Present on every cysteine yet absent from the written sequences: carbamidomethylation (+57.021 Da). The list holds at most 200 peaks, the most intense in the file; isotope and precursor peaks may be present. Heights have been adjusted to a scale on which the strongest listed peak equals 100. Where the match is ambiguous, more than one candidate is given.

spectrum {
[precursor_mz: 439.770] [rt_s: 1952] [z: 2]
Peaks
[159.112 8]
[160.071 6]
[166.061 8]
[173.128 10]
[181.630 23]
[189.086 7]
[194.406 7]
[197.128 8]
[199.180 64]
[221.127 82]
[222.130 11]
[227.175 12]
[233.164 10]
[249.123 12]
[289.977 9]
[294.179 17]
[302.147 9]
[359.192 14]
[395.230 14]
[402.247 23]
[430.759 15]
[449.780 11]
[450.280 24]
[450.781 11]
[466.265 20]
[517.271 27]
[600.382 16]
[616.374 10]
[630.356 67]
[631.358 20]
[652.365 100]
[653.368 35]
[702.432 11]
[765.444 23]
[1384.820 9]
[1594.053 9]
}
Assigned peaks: 294.179: y2, 395.230: y3, 466.265: y4, 652.365: y6, 765.444: y7, 227.175: b2, 199.180: a2, 430.759: prec-H2O++, 359.192: internal SVAT, 653.368: y6 isotope
Best match: IISVATFK
Confidence: 99%
Competing matches: none found
PTMs: none; Matched intensity: 41%; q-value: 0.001; From protein: Mannosyl phosphorylinositol ceramide synthase regulatory protein CSG2 (CSG2, P35206); Species: Saccharomyces cerevisiae; Measured neutral mass: 877.525 Da; Residues the ladder does not order: S3-V4, F7-K8

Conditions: The sample comes from Saccharomyces cerevisiae. Recorded for this sample: strain: BY4741; material: isolated vacuoles; genotype: vps35 deletion; time: stationary phase. The enzyme used for digestion was trypsin. MS instrument: Orbitrap Eclipse | fragmentation: HCD.